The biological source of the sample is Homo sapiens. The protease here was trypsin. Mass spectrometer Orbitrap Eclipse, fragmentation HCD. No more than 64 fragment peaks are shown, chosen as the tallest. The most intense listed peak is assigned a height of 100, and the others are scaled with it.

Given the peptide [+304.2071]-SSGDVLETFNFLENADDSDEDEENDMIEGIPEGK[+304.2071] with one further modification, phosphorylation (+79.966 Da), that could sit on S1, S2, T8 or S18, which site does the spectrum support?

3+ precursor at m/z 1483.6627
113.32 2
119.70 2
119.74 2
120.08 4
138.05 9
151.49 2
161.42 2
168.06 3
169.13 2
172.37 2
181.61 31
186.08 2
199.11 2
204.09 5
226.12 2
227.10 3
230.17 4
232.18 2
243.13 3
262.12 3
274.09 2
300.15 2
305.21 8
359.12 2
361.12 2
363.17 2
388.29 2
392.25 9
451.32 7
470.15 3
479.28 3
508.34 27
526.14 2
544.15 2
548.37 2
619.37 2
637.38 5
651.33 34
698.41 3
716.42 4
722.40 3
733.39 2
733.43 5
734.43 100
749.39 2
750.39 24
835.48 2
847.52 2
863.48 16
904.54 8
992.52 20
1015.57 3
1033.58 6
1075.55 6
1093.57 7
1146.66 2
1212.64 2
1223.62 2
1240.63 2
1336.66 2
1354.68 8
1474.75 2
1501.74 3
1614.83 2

S18 is the modified position, so the peptide reads [+304.2071]-SSGDVLETFNFLENADDS[+79.9663]DEDEENDMIEGIPEGK[+304.2071]. S18, not T8, is consistent with b8 at 1093.57, b10 at 1354.68 and b11 at 1501.74. Ion evidence (b4 at 651.33, b5 at 750.39 and b7 at 992.52) fits S18, not S2. Agreement with b4 at 651.33, b5 at 750.39 and b7 at 992.52 is found for S18 but not for S1.

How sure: very high, 99%
Annotated peaks:
ion	m/z
imm F	120.08
int PE-CO	199.11
int PE	227.10
int LE	243.13
int FN	262.12
int IEG	300.15
whole tag	305.21
int END	359.12
int NDM	361.12
int TFN	363.17
b1	392.25
y1	451.32
b2	479.28
y2	508.34
y3-H2O	619.37
y3	637.38
b4	651.33
y4-H2O	716.42
a5	722.40
y4	734.43
b5	750.39
a6	835.48
y5	847.52
b6	863.48
y6	904.54
b7	992.52
y7-H2O	1015.57
y7	1033.58
b8-H2O	1075.55
b8	1093.57
y8	1146.66
a9	1212.64
b9	1240.63
b10-H2O	1336.66
b10	1354.68
b11	1501.74
b12	1614.83